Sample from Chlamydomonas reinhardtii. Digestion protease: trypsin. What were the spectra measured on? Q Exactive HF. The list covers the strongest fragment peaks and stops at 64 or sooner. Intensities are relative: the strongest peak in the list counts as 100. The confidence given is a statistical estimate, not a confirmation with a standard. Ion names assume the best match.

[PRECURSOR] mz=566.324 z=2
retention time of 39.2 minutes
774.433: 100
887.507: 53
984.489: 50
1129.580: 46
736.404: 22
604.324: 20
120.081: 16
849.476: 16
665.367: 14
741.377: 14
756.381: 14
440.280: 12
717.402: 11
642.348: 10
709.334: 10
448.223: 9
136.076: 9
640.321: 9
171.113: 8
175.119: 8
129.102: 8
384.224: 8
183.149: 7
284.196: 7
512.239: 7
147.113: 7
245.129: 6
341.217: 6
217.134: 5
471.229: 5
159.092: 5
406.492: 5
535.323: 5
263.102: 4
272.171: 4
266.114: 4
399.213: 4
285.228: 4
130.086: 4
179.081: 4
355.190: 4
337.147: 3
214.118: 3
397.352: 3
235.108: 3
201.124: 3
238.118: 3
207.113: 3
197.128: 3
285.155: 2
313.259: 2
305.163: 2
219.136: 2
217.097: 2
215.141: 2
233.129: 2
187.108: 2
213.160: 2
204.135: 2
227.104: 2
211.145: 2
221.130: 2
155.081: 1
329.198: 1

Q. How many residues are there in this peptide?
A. 10 residues long.

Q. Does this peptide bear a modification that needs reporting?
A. None.

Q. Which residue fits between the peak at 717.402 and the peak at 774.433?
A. It works out to 57.031, which fits glycine (G) (residue mass 57.021).

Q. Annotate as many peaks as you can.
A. y1 +K (147.11), y5 (604.32), y6 +L (717.40), y7 +G (774.43), y8 +I (887.51), b2 +FP (245.13), y1-H2O (129.10), y1-NH3 (130.09), a2 (217.13), IGL internal (284.20), imm. F (120.08)

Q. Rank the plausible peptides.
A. FPIGLTEQVK, probability 0.99